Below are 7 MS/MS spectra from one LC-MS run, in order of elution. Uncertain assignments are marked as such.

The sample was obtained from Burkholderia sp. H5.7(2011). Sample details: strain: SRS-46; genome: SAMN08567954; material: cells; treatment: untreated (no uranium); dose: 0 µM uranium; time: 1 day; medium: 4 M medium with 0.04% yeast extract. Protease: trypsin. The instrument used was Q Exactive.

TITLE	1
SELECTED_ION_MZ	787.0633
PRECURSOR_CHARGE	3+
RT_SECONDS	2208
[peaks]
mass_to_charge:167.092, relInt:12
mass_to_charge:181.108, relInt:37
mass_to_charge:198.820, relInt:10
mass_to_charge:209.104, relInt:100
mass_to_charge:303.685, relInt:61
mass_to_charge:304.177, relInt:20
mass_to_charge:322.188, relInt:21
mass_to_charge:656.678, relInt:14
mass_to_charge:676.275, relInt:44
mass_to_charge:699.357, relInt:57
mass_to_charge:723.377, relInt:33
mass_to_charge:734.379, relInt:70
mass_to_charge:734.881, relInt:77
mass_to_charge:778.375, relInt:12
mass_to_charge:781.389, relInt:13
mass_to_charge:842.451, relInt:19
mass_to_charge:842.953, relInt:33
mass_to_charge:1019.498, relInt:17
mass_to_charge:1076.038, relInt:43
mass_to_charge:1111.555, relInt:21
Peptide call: HAISTVVPARPVNFH(cam)PDAEASS
Probability: 30%
Other contenders: none
Marked peaks: [(209.104, "b2"), (676.275, "y7"), (1076.038, "y20++"), (181.108, "a2"), (842.953, "b15++ 13C"), (322.188, "b3"), (1111.555, "y21++"), (304.177, "b3-H2O"), (842.451, "b15++"), (1019.498, "y19++"), (781.389, "precursor-NH3+++")]

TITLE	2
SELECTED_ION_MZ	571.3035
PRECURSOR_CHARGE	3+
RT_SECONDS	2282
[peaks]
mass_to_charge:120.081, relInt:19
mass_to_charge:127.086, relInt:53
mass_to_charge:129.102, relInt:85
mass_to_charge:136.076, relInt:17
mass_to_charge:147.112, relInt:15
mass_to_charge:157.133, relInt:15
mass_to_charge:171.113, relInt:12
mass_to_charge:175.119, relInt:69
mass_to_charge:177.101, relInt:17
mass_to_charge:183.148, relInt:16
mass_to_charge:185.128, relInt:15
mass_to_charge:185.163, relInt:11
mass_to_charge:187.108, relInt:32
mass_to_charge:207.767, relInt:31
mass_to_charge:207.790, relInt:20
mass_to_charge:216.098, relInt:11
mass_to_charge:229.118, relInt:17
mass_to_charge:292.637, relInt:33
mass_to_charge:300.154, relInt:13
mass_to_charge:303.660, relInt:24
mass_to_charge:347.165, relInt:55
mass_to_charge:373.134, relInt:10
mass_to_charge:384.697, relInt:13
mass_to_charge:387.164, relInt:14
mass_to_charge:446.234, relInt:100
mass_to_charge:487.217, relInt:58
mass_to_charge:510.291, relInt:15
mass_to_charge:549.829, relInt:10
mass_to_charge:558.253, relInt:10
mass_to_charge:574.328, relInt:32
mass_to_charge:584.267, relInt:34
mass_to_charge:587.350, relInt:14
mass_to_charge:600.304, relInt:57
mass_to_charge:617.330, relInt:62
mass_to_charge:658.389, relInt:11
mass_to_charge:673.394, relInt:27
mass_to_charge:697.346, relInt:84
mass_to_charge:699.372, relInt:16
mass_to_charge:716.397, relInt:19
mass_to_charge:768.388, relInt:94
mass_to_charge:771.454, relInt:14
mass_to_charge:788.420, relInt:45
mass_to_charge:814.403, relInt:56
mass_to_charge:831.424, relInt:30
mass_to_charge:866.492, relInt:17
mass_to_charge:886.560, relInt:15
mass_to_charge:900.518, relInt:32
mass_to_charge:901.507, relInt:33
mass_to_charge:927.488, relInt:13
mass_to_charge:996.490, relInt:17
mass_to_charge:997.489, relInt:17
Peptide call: DDKGAPIALDVK(carb)VGDR
Probability: 90%
Other contenders: none
Mods: carbamylation on K12 | Chemical formula: C72H122N22O26 | Share of listed intensity explained: 58% | Backbone bonds with an ion: 10 of 15 | Residues whose order the peaks leave open: D1-A5, G14-D15
Marked peaks: [(446.234, "y4"), (768.388, "b8"), (697.346, "b7"), (175.119, "y1"), (617.330, "y5"), (487.217, "b5"), (600.304, "y5-NH3"), (814.403, "y7-NH3"), (347.165, "y3"), (584.267, "b6"), (292.637, "b6++"), (831.424, "y7"), (716.397, "y6"), (997.489, "b10 13C"), (229.118, "int. LD"), (996.490, "b10"), (699.372, "y6-NH3"), (510.291, "int. PIALD"), (157.133, "int. IA-CO"), (185.128, "int. IA"), (384.697, "b8++"), (927.488, "y8-NH3"), (300.154, "int. ALD")]

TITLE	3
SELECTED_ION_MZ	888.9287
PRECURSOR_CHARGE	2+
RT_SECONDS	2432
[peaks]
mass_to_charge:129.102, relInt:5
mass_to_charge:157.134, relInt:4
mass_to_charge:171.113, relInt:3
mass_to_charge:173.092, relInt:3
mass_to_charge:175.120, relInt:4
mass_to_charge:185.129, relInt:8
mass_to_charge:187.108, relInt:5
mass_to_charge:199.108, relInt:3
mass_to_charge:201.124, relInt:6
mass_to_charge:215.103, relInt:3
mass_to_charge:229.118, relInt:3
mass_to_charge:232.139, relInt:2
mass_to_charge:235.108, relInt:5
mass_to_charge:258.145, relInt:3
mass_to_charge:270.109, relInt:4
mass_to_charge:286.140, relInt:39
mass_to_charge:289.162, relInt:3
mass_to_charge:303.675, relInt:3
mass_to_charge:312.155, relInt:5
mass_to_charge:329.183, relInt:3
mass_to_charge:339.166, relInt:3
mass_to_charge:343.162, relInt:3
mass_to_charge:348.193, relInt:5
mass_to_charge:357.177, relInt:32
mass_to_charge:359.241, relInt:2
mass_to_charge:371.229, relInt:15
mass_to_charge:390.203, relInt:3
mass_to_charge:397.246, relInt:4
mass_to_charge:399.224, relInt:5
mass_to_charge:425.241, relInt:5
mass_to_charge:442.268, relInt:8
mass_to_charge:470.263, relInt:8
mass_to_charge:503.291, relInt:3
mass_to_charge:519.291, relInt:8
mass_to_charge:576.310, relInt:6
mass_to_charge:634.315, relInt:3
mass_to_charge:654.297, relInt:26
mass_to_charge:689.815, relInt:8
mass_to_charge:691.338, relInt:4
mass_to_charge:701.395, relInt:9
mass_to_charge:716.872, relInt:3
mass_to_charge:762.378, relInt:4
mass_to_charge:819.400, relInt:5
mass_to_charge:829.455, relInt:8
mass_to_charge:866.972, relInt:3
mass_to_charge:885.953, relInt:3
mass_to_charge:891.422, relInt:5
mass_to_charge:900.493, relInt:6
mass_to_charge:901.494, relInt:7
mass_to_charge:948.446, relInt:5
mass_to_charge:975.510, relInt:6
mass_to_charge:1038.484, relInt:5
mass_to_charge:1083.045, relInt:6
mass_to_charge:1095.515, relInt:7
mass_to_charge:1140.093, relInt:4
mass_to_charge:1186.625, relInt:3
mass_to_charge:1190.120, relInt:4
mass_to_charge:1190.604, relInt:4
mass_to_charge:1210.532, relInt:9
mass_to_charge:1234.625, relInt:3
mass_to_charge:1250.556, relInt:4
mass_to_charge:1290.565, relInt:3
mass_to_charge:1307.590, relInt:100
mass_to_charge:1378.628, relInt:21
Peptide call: LGDIAPD(cam)FEQDSSLGR
Probability: 35%
Other contenders: LGDIAPDFEQD(cam)SSLGR, 20%; LGDIAPDFE(cam)QDSSLGR, 15%
Marked peaks for the first candidate: [(1307.590, "y11"), (286.140, "b3"), (357.177, "int. GDIA"), (654.297, "y11++"), (1378.628, "y12"), (371.229, "a4"), (1210.532, "y10"), (689.815, "y12++"), (185.129, "int. IA"), (442.268, "a5"), (519.291, "y5"), (470.263, "b5"), (201.124, "int. SL"), (1038.484, "y9"), (891.422, "y8"), (399.224, "b4"), (762.378, "y7"), (157.134, "int. IA-CO"), (175.120, "y1"), (270.109, "int. PD(cam)"), (171.113, "b2"), (258.145, "a3"), (229.118, "int. DI"), (634.315, "y6"), (1290.565, "y11-NH3"), (232.139, "y2")]

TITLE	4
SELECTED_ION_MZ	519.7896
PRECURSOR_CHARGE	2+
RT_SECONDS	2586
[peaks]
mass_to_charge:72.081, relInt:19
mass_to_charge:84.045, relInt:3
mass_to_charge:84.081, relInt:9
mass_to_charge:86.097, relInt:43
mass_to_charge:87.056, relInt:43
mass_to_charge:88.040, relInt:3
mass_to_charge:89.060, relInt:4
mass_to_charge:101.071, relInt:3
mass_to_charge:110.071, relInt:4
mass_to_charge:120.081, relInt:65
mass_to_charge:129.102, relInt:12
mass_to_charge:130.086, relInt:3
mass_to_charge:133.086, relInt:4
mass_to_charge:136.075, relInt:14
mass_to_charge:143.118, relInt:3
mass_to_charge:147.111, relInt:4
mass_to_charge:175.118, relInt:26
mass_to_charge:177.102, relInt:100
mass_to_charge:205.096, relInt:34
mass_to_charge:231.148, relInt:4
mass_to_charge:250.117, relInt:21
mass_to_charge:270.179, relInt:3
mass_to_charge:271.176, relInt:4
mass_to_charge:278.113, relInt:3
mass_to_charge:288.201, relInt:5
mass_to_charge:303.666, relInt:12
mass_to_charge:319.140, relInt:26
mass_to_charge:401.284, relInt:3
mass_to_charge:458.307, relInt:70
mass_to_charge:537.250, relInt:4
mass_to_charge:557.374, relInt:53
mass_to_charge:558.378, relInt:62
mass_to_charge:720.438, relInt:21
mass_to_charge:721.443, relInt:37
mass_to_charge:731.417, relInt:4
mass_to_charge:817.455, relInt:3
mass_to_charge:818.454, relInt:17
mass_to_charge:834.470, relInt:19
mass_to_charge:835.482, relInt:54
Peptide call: GFNYVGLVR(me)
Probability: 35%
Other contenders: none
Marked peaks: [(177.102, "a2"), (458.307, "y4"), (120.081, "F immonium"), (557.374, "y5"), (87.056, "N immonium"), (86.097, "L/I immonium"), (205.096, "b2"), (319.140, "b3"), (250.117, "int. NY-CO"), (720.438, "y6"), (72.081, "V immonium"), (136.075, "Y immonium"), (288.201, "y2"), (271.176, "y2-NH3"), (817.455, "y7-NH3"), (401.284, "y3"), (278.113, "int. NY"), (270.179, "int. VGL")]

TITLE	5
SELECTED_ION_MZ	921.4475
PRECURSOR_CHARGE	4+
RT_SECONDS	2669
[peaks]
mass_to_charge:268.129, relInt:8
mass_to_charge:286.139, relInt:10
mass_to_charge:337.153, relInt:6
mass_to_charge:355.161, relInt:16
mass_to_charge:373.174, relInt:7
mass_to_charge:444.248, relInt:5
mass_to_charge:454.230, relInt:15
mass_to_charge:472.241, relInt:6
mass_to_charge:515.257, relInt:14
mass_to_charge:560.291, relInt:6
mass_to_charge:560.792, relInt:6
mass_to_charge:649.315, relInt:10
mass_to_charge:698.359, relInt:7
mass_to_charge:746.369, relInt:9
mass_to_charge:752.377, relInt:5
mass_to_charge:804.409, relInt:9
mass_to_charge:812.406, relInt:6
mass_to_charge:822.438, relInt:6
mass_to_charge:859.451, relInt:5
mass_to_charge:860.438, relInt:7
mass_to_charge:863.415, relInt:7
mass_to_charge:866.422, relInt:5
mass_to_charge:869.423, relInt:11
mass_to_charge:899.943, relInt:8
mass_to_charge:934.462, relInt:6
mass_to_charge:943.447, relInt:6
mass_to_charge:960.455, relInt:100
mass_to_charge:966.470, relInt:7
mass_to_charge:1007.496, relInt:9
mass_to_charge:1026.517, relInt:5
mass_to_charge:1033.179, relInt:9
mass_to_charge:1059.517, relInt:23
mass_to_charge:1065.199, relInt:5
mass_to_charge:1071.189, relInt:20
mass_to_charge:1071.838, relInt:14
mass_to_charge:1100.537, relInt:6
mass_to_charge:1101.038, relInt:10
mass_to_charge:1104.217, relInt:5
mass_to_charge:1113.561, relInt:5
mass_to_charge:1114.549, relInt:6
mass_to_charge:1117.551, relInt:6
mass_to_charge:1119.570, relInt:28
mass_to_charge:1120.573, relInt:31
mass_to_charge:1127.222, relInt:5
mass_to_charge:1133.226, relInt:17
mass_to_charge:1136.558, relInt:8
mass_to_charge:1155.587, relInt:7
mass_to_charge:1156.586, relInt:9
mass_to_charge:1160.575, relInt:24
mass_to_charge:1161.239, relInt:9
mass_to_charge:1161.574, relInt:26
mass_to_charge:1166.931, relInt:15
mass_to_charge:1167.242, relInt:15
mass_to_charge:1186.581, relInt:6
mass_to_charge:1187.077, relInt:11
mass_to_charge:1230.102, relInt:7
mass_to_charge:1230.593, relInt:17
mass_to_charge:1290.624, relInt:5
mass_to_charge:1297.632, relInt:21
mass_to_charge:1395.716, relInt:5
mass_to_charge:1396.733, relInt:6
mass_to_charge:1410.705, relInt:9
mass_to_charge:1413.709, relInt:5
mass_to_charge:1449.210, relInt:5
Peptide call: SPTSVNSLATQHSTAWFENNVIHTVPANYPGEGR via the M+1 peak
Probability: 35%
Other contenders: SPTSVN(deam)SLATQHSTAWFENNVIHTVPANYPGEGR, 20%; SPTSVNSLATQ(deam)HSTAWFENNVIHTVPANYPGEGR, 15%; SPTSVNSLATQHSTAWFEN(deam)NVIHTVPANYPGEGR, 10%
Marked peaks for the first candidate: [(960.455, "y9"), (1161.574, "y11 13C"), (1160.575, "y11"), (1059.517, "y10"), (1297.632, "y12"), (1230.593, "y22++ 13C"), (355.161, "b4-H2O"), (454.230, "b5-H2O"), (515.257, "y5"), (1187.077, "y21++ 13C"), (869.423, "y16++"), (649.315, "y12++"), (286.139, "b3"), (1101.038, "y19++ 13C"), (1007.496, "y18++"), (1410.705, "y13"), (268.129, "b3-H2O"), (373.174, "b4"), (1230.102, "y22++"), (860.438, "y16-H2O++"), (863.415, "y8"), (1186.581, "y21++"), (812.406, "y15++"), (472.241, "b5"), (1100.537, "y19++"), (444.248, "a5")]

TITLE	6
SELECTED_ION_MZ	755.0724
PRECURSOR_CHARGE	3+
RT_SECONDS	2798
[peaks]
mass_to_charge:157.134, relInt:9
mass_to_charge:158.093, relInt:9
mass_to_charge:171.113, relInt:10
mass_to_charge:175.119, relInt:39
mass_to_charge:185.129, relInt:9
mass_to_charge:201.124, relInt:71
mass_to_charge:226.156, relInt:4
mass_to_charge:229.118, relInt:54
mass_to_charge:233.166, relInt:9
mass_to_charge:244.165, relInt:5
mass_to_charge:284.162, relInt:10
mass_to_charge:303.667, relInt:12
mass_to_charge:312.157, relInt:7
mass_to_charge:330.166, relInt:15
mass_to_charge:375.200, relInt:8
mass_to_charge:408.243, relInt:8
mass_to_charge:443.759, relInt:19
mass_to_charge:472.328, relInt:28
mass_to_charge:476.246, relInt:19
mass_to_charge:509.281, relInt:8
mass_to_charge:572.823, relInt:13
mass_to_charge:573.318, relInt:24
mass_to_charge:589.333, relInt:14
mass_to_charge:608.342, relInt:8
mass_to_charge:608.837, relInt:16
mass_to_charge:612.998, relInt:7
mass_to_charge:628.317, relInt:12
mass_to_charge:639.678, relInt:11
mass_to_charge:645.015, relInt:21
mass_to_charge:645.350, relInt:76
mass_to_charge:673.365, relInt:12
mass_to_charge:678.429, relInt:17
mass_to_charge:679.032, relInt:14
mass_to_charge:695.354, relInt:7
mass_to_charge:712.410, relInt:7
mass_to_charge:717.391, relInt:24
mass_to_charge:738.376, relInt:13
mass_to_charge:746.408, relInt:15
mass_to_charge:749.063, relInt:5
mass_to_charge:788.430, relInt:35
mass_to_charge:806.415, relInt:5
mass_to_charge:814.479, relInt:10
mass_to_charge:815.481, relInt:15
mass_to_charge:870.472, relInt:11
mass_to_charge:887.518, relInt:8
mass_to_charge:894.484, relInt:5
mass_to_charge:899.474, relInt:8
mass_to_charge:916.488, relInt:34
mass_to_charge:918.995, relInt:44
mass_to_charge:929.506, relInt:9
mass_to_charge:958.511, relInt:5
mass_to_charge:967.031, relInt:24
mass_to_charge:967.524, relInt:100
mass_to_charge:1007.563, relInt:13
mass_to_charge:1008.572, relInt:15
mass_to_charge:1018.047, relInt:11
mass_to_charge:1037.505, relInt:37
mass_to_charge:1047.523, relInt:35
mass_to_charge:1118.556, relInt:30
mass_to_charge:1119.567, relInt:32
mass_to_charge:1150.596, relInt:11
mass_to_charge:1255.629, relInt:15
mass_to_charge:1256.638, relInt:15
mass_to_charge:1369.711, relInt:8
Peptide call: DLTPPKEILHAMQAQITAER via the M+1 peak
Probability: 99%
Other contenders: none
Mods: none | Chemical formula: C98H164N28O31S | Share of listed intensity explained: 61% | Backbone bonds with an ion: 13 of 19 | Residues whose order the peaks leave open: D1-L2, P4-I8, A18-E19
Marked peaks: [(967.524, "y17++ 13C"), (645.350, "y17+++ 13C"), (201.124, "a2"), (229.118, "b2"), (175.119, "y1"), (788.430, "y7"), (1047.523, "y9"), (916.488, "y8"), (1119.567, "y10 13C"), (1118.556, "y10"), (967.031, "y17++"), (717.391, "y6"), (645.015, "y17+++"), (476.246, "y4"), (1256.638, "y11 13C"), (330.166, "b3"), (1255.629, "y11"), (589.333, "y5"), (572.823, "b10++"), (628.317, "y11++"), (158.093, "y1-NH3"), (899.474, "y8-NH3"), (608.342, "b11++"), (375.200, "y3"), (312.157, "b3-H2O"), (958.511, "y17-NH3++"), (749.063, "precursor-NH3+++"), (894.484, "b8"), (226.156, "int. PK")]

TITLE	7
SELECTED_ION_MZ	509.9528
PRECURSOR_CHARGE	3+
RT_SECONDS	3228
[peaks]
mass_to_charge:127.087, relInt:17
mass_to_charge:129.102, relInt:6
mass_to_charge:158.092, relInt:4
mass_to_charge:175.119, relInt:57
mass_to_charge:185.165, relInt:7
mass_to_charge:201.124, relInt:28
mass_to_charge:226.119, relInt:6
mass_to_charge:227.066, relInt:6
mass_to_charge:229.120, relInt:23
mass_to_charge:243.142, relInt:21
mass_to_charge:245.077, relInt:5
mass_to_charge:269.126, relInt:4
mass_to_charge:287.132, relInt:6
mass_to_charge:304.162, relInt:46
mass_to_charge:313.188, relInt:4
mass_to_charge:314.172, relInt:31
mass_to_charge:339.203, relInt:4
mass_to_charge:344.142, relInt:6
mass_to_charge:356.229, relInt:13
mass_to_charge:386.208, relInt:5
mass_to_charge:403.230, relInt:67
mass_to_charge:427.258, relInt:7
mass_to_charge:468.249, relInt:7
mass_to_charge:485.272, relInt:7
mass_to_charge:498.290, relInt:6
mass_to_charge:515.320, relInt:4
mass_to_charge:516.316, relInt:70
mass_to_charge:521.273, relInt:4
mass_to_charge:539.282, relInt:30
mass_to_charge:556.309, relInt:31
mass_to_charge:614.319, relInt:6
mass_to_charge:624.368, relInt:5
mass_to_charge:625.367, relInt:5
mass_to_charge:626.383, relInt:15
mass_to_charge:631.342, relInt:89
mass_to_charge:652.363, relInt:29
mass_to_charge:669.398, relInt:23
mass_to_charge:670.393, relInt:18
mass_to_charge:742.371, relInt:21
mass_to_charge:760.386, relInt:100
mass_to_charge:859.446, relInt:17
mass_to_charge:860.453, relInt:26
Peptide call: (carb)-AKLEALVEDLVER
Probability: 50%
Other contenders: AK(carb)LEALVEDLVER, 35%
Marked peaks for the first candidate: [(760.386, "y6"), (631.342, "y5"), (516.316, "y4"), (403.230, "y3"), (175.119, "y1"), (304.162, "y2"), (314.172, "int. LEA"), (556.309, "b5"), (539.282, "b5-NH3"), (652.363, "b6-NH3"), (201.124, "int. VE-CO"), (669.398, "b6"), (229.120, "int. VE"), (742.371, "y6-H2O"), (243.142, "b2"), (859.446, "y7"), (356.229, "b3"), (427.258, "int. LEAL"), (485.272, "b4"), (468.249, "b4-NH3"), (227.066, "int. ED-H2O"), (287.132, "y2-NH3"), (614.319, "y5-NH3"), (226.119, "b2-NH3"), (245.077, "int. ED"), (386.208, "y3-NH3"), (158.092, "y1-NH3"), (339.203, "b3-NH3")]